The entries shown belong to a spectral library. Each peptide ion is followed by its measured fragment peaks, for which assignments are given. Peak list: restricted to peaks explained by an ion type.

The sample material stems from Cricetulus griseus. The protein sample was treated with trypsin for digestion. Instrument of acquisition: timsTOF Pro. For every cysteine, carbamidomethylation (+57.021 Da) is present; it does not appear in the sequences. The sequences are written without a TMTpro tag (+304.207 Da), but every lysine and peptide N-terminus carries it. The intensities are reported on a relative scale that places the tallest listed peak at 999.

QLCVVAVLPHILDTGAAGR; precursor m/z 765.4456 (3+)
110.072 639 Imm-H
175.120 384 y1
433.271 271 b1
532.283 290 y6
546.356 228 b2
647.306 221 y7
706.384 494 b3
760.392 544 y8
805.453 806 b4
873.477 290 y9
904.521 607 b5
975.557 695 b6
1010.538 303 y10
1074.627 153 b7
1107.588 999 y11
2120.177 208 b18
Estimated probability: 0.90

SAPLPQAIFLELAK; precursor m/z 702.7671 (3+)
120.082 169 Imm-F
198.124 104 internal-PQ-CO
226.119 223 internal-PQ
297.154 54 internal-PQA
392.245 39 b1
410.241 18 internal-LPQA
435.293 12 a2
445.275 12 b2-H2O
451.320 92 y1
463.280 140 b2
507.289 12 internal-PLPQA
522.353 168 y2
532.344 10 a3
560.335 48 b3
635.437 130 y3
645.424 167 a4
673.418 999 b4
746.468 27 y4-H2O
764.481 126 y4
770.474 25 b5
877.561 82 y5
898.533 138 b6
969.565 301 b7
1024.632 29 y6
1082.650 84 b8
Estimated probability: 0.99